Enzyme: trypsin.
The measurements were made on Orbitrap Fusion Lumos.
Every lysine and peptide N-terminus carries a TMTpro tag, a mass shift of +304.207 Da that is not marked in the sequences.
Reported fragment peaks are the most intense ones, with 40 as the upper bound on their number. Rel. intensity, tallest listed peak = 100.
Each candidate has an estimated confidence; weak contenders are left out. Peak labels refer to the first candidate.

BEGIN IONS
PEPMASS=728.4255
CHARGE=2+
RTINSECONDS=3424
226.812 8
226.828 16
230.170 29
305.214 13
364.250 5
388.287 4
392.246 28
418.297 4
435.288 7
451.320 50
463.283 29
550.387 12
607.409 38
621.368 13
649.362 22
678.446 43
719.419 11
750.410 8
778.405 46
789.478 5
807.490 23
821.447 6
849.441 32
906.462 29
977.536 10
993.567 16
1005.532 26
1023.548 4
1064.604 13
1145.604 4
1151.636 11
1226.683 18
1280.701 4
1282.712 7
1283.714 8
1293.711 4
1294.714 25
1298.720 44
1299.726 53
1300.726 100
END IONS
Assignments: 451.320 = y1 +K; 550.387 = y2 +V; 607.409 = y3 +G; 678.446 = y4 +A; 807.490 = y5 +E; 993.567 = y6 +W; 1064.604 = y7 +A; 392.246 = b1 +S; 463.283 = b2 +A; 649.362 = b3 +W; 778.405 = b4 +E; 849.441 = b5 +A; 906.462 = b6 +G; 1005.532 = b7 +V; 789.478 = y5-H2O; 364.250 = a1; 435.288 = a2; 621.368 = a3; 750.410 = a4; 821.447 = a5; 977.536 = a7; 719.419 = p-H2O(2+); 305.214 = whole tag
Best match: SAWEAGVK 0.99
Modified residues: only the fixed ones; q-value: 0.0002; Residues the ladder does not order: none